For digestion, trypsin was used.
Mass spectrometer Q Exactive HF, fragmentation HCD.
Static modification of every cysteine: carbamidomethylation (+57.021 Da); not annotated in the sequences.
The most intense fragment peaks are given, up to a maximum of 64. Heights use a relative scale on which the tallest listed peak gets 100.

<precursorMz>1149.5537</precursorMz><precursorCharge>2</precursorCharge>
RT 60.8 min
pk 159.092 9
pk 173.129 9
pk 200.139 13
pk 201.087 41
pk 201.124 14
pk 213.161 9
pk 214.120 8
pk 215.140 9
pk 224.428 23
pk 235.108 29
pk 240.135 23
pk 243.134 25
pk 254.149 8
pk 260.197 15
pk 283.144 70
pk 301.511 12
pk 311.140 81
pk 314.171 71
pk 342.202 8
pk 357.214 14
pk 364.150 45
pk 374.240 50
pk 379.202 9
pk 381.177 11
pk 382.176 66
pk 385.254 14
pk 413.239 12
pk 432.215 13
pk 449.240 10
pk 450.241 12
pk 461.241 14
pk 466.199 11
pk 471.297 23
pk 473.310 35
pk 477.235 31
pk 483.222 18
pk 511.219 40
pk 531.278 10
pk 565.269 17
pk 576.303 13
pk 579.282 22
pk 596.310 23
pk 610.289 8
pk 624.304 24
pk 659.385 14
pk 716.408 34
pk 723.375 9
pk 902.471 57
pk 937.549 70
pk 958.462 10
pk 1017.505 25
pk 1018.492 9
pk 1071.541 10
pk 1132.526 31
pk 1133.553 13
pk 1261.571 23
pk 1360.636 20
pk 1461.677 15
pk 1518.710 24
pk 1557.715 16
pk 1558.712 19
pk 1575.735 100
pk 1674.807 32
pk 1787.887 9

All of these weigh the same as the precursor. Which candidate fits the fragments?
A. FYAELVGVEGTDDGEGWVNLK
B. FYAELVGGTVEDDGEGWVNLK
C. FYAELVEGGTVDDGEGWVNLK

Choose B, FYAELVGGTVEDDGEGWVNLK. In terms of matched b and y ions, the counts are 17 for A, 20 for B and 16 for C.

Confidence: 99%
Labelled peaks:
1575.735,y15
311.140,b2
314.171,AEL internal
283.144,a2
382.176,b3
902.471,y8
374.240,y3
364.150,YAE internal
201.087,AE internal
511.219,b4
473.310,y4
716.408,y6
1674.807,y16
1132.526,y10
477.235,YAEL internal
235.108,YA internal
1017.505,y9
243.134,EL internal
624.304,b5
1518.710,y14
596.310,a5
1261.571,y11
1360.636,y12
1558.712,y15-NH3
483.222,a4
1557.715,y15-H2O
1461.677,y13
260.197,y2
357.214,y3-NH3
201.124,TV internal
659.385,y5
413.239,AELV internal
215.140,EL-CO internal
723.375,b6
213.161,LV internal
1787.887,y17
159.092,immonium W
173.129,TV-CO internal
214.120,VN internal
342.202,ELV internal